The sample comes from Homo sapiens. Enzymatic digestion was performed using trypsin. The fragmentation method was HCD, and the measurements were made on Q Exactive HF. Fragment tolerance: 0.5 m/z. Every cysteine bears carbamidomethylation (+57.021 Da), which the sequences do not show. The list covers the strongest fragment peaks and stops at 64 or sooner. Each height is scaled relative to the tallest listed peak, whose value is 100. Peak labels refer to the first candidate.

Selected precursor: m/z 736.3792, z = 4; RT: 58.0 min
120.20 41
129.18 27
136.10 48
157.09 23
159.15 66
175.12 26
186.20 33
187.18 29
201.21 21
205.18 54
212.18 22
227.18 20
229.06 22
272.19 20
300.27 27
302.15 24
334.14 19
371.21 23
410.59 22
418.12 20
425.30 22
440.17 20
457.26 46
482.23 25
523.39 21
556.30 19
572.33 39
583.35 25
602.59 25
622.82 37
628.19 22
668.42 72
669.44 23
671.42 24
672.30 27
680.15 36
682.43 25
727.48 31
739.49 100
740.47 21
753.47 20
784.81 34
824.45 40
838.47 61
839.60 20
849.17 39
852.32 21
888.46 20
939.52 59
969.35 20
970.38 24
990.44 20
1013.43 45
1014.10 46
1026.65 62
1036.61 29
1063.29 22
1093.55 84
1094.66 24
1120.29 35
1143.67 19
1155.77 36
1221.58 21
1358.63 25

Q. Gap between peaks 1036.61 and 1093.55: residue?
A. Gap of 56.94 observed, consistent with residue mass 57.02 for glycine (G).

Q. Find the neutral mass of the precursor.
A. Neutral mass = 4 × (m/z − 1.00728) = 2941.488 Da.

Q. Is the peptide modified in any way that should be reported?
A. The answer is no.

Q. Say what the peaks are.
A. 175.12: y1, 425.30: y3, 482.23: y4, 583.35: y5, 682.43: y6, 753.47: y7, 824.45: y8, 939.52: y9, 1036.61: y10, 1093.55: y11, 1221.58: y12, 1358.63: y13, 680.15: y13^2, 784.81: y15^2, 849.17: y16^2, 970.38: y18^2, 1013.43: y19^2, 1063.29: y20^2, 1120.29: y21^2, 1155.77: y22^2, 205.18: b2, 334.14: b3, 157.09: y1-18, 727.48: b14-18^2 or y14-18^2, 120.20: immonium F, 1094.66: y11 iso1

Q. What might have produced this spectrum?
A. FGEDALANVSIEKPIHQGPDAAVTGHIR
Assignment confidence: almost certain